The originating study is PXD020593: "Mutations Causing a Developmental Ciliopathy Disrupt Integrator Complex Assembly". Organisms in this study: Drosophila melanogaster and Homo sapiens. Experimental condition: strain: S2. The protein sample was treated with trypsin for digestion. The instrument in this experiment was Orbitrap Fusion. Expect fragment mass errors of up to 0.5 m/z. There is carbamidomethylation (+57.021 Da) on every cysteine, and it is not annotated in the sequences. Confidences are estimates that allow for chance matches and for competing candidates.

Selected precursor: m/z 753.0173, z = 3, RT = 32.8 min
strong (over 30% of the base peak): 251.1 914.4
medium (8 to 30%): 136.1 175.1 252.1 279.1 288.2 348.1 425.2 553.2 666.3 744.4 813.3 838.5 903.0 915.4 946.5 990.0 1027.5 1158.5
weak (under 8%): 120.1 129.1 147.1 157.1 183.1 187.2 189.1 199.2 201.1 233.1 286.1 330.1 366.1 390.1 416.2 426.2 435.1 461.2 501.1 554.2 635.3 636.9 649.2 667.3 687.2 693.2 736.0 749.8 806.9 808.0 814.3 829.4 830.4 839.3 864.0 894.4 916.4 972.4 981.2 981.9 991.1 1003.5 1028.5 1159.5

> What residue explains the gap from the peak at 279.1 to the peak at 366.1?
It works out to 87.0, which fits serine (S) (residue mass 87.0).

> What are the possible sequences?
DYSSEGMNSQMLTFLQHLR
Probability: 99%

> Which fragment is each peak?
- y1, 175.1
- y2, 288.2
- y3, 425.2
- y4, 553.2
- y5, 666.3
- y6, 813.3
- y7, 914.4
- y8, 1027.5
- y9, 1158.5
- y11++, 687.2
- y12++, 744.4
- y14++, 838.5
- y15++, 903.0
- y16++, 946.5
- y17++, 990.0
- b2, 279.1
- b3, 366.1
- y1-H2O, 157.1
- b3-H2O, 348.1
- b4-H2O, 435.1
- a2, 251.1
- immonium F, 120.1
- immonium Y, 136.1
- y3 isotope, 426.2
- y4 isotope, 554.2
- y5 isotope, 667.3
- y6 isotope, 814.3
- y7 isotope, 915.4
- y8 isotope, 1028.5
- y9 isotope, 1159.5

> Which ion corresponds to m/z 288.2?
Peak m/z 288.2 -> y2: the last 2 residues (LR), charge 1+.